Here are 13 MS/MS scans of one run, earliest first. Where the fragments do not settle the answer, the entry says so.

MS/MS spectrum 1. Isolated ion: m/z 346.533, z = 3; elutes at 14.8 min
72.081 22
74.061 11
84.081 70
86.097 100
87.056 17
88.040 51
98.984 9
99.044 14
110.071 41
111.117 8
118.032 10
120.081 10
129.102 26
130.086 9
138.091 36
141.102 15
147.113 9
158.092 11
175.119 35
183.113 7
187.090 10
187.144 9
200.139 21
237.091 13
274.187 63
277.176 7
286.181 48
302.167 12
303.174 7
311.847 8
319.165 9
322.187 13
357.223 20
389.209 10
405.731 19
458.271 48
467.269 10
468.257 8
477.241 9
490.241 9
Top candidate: NLH[Carbamidomethyl]KVDVR, long shot, 35%; NLHK[Carbamidomethyl]VDVR, long shot, 25%
The site of the modification is ambiguous.
Identified fragments (best match): imm V 72.081, imm K-NH3 84.081, imm L/I 86.097, a1 87.056, imm D 88.040, imm H 110.071, y1-NH3 158.092, y1 175.119, a2 200.139, y2 274.187, y3 389.209, y6++ 405.731

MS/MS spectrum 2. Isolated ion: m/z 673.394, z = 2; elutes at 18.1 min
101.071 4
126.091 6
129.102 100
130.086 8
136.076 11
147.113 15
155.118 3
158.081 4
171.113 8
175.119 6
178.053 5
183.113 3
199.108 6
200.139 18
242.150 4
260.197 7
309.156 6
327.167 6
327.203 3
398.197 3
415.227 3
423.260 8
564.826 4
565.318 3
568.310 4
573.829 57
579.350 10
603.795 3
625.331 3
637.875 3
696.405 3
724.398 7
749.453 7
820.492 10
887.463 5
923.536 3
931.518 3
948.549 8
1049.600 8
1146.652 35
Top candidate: AKPTQAK[Acetyl]GVYIK, very likely, 90%
Calculated mass: 1344.7765 Da
Identified fragments: imm Q 101.071, imm K(ac)-NH3 126.091, y1-H2O 129.102, y1-NH3 130.086, imm Y 136.076, y1 147.113, int PT-CO 171.113, b2-NH3 183.113, int PT 199.108, b2 200.139, int AK[Acetyl] 242.150, y2 260.197, int PTQ-H2O 309.156, int PTQ 327.167, int KPT 327.203, y3 423.260, y10-H2O++ 564.826, y10-NH3++ 565.318, int PTQAK[Acetyl] 568.310, y10++ 573.829, y5 579.350, int PTQAK[Acetyl]G 625.331, y11++ 637.875, y6 749.453, y7 820.492, b9 923.536, y8-NH3 931.518, y8 948.549, y9 1049.600, y10 1146.652

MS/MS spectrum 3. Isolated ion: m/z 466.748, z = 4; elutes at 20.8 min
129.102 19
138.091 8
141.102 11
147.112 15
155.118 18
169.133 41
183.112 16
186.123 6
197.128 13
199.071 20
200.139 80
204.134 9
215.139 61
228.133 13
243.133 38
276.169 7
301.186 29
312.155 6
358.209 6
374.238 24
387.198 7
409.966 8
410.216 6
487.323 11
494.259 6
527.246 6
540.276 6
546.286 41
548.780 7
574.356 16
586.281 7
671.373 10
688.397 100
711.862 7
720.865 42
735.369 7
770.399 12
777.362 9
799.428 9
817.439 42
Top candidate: NIPVGSTVHNVEM[Carbamidomethyl]KPGK, long shot, 15%; NIPVGSTVH[Carbamidomethyl]NVEMKPGK, long shot, 10%; NIPVGSTVHNVEMK[Carbamidomethyl]PGK, long shot, 5%
The site of the modification is ambiguous.
Identified fragments (best match): y1-H2O 129.102, y1 147.112, y2-H2O 186.123, a2 200.139, y2 204.134, b2 228.133, y3 301.186, y15++++ 409.966, y15++++ 13C 410.216, y15+++ 546.286, y9++ 548.780, y13-H2O++ 711.862, y13++ 720.865, y14++ 770.399

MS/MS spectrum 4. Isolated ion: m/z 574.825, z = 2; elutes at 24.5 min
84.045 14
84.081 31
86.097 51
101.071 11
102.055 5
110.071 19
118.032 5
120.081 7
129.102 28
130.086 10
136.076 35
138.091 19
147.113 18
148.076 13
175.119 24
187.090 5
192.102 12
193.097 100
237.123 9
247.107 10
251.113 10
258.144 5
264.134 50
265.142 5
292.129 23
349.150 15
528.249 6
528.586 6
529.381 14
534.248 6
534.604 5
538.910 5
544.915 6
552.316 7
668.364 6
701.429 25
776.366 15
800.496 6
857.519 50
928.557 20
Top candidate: no peptide assigned

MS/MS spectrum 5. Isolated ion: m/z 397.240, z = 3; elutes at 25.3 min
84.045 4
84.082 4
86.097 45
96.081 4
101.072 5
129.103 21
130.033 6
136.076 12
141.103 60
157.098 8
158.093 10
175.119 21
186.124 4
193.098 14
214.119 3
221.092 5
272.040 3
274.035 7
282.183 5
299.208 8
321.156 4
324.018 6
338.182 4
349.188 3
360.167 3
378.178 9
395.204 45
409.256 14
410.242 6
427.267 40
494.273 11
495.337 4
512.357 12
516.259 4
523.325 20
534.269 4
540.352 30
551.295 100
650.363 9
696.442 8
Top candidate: [Carbamidomethyl]-KLQLVGVGYR, very likely, 85%
Calculated mass: 1188.6979 Da
Identified fragments: imm Q-NH3 84.045, imm K-NH3 84.082, imm L/I 86.097, imm Q 101.072, int VG-CO 129.103, imm Y 136.076, b2-H2O++ 141.103, int VG 157.098, y1-NH3 158.093, y1 175.119, b1 186.124, int GY-CO 193.098, int GVG 214.119, int GY 221.092, b2-NH3 282.183, b2 299.208, y2-NH3 321.156, y2 338.182, y3-NH3 378.178, y3 395.204, b3-H2O 409.256, b3-NH3 410.242, b3 427.267, y4 494.273, a4 512.357, b4-NH3 523.325, y5-NH3 534.269, b4 540.352, y5 551.295, y6 650.363, b6 696.442

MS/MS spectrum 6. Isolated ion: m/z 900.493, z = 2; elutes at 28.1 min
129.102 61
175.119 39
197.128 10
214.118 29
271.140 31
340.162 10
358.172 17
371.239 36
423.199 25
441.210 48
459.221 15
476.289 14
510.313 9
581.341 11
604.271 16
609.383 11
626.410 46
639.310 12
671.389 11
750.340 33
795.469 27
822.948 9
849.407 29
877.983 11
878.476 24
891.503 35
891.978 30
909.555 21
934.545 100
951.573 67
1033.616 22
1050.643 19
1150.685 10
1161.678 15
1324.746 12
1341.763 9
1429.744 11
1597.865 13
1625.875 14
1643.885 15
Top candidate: [Carbamidomethyl]-VGGSTYQVPVEVRPVR, very likely, 90%
Calculated mass: 1798.9690 Da
Identified fragments: a1 129.102, y1 175.119, int VP 197.128, b2 214.118, b3 271.140, b4-H2O 340.162, b4 358.172, y3 371.239, b5-H2O 441.210, b5 459.221, y8++ 476.289, y4-NH3 510.313, y10-NH3++ 581.341, b6-H2O 604.271, y5-NH3 609.383, y5 626.410, y11++ 671.389, b7 750.340, b8 849.407, precursor-NH3++ 891.978, y8-NH3 934.545, y8 951.573, y9-NH3 1033.616, y9 1050.643, y10-NH3 1161.678, y11-NH3 1324.746, y11 1341.763, b13 1429.744, a15 1597.865, b15 1625.875, y15 1643.885

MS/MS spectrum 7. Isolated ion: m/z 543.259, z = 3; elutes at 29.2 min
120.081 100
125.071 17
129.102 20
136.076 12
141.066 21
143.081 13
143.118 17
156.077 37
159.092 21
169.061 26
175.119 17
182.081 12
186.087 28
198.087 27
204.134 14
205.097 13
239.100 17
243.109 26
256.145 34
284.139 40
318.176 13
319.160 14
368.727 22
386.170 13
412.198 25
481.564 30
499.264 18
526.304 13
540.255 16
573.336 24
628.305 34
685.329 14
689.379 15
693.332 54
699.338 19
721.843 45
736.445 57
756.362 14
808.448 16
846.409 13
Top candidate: [Carbamidomethyl]-ANPWQQFAETHNK, long shot, 35%
Identified fragments: imm F 120.081, y1-H2O 129.102, imm W 159.092, b2 243.109, int PWQ 412.198, y4 499.264, int PWQQ 540.255, y5 628.305, y11++ 693.332, y6 699.338, y7 846.409

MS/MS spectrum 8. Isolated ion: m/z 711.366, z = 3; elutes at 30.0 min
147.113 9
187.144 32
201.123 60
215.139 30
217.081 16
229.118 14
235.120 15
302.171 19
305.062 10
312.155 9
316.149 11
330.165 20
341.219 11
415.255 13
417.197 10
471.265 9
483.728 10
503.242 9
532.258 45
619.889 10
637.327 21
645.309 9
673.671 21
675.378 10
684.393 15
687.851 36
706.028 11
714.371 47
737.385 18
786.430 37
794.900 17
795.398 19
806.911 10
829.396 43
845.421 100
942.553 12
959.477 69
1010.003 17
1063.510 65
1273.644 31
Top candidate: ISELSEWQIDTLRDEVAK, toss-up, 40%
Identified fragments: y1 147.113, b2 201.123, a3 302.171, b3-H2O 312.155, b3 330.165, int SELS 417.197, y17+++ 673.671, y12++ 737.385, y17++ 1010.003

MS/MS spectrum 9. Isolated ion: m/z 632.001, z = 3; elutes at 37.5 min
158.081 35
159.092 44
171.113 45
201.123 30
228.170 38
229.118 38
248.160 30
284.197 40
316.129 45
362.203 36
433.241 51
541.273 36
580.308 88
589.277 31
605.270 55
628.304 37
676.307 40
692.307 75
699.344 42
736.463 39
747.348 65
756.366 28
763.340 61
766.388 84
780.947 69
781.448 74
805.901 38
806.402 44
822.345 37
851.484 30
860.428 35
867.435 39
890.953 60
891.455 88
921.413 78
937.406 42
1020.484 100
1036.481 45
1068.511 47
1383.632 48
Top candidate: LGIVKPW[Dioxidation]NSTWFANTK, very likely, 85%
Calculated mass: 1892.9785 Da
Identified fragments: imm W 159.092, b2 171.113, int VK 228.170, y2 248.160, b3 284.197, int PW[Dioxidation] 316.129, y3 362.203, y4 433.241, y5 580.308, y12++ 756.366, y6 766.388, y13++ 805.901, y13++ 13C 806.402, y7 867.435, y15++ 890.953, y15++ 13C 891.455, y9 1068.511, y11 1383.632

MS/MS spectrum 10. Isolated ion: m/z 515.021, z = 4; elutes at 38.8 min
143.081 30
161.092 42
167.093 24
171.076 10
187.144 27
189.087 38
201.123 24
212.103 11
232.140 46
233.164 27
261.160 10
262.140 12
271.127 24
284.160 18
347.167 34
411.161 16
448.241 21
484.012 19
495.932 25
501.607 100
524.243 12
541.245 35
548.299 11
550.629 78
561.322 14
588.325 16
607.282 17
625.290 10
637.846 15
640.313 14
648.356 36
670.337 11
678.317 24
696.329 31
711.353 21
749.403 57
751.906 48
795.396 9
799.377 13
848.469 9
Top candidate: unidentified

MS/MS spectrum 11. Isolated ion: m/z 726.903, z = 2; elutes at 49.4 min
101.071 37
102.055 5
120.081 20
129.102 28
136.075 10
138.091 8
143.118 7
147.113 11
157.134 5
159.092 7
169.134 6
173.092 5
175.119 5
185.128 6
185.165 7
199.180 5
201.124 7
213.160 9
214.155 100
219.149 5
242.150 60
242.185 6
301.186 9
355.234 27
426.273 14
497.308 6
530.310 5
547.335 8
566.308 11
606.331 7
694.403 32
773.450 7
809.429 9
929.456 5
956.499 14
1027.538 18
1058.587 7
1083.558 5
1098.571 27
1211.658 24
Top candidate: [Carbamidomethyl]-ALLAAFDFPFRK, likely, 70%
Identified fragments: a1 101.071, imm F 120.081, y1-H2O 129.102, y1 147.113, int LA-CO 157.134, int LA 185.128, a2 214.155, b2 242.150, b3 355.234, b4 426.273, b5 497.308, y4-NH3 530.310, y4 547.335, y10++ 606.331, y5 694.403, y6 809.429, y7 956.499, y8 1027.538, y9 1098.571, y10 1211.658

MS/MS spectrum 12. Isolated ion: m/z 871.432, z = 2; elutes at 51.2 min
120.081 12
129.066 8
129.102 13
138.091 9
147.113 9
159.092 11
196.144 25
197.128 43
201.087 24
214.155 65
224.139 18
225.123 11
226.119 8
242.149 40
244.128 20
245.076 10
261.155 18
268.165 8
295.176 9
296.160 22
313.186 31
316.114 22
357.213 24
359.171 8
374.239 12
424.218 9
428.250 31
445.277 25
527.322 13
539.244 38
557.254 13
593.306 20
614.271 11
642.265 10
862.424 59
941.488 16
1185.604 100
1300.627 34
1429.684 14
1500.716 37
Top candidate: QLAEDPFNNWVALN[Ammonia-loss]K, long shot, 20%; QLAEDPFNN[Ammonia-loss]WVALNK, long shot, 20%; QLAEDPFN[Ammonia-loss]NWVALNK, long shot, 15%
The site of the modification is ambiguous.
Identified fragments (best match): imm F 120.081, y1-H2O 129.102, y1 147.113, imm W 159.092, int AE 201.087, a2 214.155, b2-H2O 224.139, b2-NH3 225.123, y2-H2O 226.119, b2 242.149, y2 244.128, int ED 245.076, b3-H2O 295.176, b3-NH3 296.160, b3 313.186, int AED 316.114, y3 357.213, int PFN 359.171, b4-H2O 424.218, y4 428.250, y5 527.322, b5-H2O 539.244, b5 557.254, y10++ 593.306, precursor-H2O++ 862.424, y8 941.488, y10 1185.604, y11 1300.627, y12 1429.684, y13 1500.716

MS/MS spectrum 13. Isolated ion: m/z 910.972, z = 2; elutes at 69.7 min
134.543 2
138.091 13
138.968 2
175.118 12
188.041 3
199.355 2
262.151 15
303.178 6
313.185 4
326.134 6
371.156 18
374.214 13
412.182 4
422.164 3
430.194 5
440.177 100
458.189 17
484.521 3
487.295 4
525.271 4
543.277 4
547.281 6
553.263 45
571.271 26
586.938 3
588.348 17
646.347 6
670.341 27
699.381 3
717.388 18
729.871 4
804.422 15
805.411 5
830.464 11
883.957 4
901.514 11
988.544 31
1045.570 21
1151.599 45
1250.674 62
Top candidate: ST[Dehydrated]AESIVYSALETLAQR, long shot, 35%; STAE[Dehydrated]SIVYSALETLAQR, long shot, 30%; S[Dehydrated]TAESIVYSALETLAQR, long shot, 20%
The site of the modification is ambiguous.
Identified fragments (best match): y1 175.118, y2 303.178, int LAQ 313.185, b4 371.156, y3 374.214, a5 430.194, b5-H2O 440.177, b5 458.189, y4 487.295, a6 543.277, b6-H2O 553.263, b6 571.271, y5 588.348, b7 670.341, y6-H2O 699.381, y6 717.388, y7 830.464, y8 901.514, y9 988.544, y10 1151.599, y11 1250.674

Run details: Conditions of this sample: method: data-dependent acquisition. Peptides were generated by digestion with trypsin. Fragmentation by HCD.